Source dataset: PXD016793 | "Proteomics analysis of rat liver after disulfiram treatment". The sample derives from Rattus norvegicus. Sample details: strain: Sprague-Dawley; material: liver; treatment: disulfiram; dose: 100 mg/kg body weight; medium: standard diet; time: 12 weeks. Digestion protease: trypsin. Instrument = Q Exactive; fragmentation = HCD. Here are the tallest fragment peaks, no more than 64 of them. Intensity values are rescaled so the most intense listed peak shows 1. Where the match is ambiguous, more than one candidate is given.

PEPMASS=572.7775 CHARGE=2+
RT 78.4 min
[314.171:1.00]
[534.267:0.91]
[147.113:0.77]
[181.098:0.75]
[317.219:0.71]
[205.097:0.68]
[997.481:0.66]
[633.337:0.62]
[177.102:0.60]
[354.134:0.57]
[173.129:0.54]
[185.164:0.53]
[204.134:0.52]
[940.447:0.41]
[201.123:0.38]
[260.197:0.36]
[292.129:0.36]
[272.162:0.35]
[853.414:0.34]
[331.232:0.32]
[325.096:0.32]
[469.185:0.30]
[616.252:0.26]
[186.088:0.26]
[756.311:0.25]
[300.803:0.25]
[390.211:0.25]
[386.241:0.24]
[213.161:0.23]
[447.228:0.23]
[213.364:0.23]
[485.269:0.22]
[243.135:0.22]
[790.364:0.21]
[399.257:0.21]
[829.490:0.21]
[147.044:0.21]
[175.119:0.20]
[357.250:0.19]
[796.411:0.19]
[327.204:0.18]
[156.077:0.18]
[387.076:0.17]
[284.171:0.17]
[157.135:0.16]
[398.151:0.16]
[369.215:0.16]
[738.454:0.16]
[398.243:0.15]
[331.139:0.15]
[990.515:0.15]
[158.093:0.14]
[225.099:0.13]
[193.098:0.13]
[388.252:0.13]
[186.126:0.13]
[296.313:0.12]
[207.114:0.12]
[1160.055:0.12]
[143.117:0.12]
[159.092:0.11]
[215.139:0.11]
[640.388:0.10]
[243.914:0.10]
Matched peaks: y(1) +K 147.113 | y(2) +G 204.134 | y(3) +W 390.211 | y(4) +G 447.228 | y(5) +S 534.267 | y(6) +V 633.337 | y(7) +Y 796.411 | y(8) +G 853.414 | y(9) +S 940.447 | y(10) +G 997.481 | b(2) +FG 205.097 | b(3) +S 292.129 | b(4)-H2O 331.139 | a(2) 177.102 | imm. W 159.092
Possible sequences:
* FGSGYVSGWGK (0.99)
Elemental formula: C54H73N13O15 | Theoretical neutral mass: 1143.5349 Da | Intensity explained: 35% | Bonds covered: 10 of 10 | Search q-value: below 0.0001 | Protein: Coagulation factor IX (F9, P16296) | Species: Rattus norvegicus | Measured neutral mass: 1143.540 Da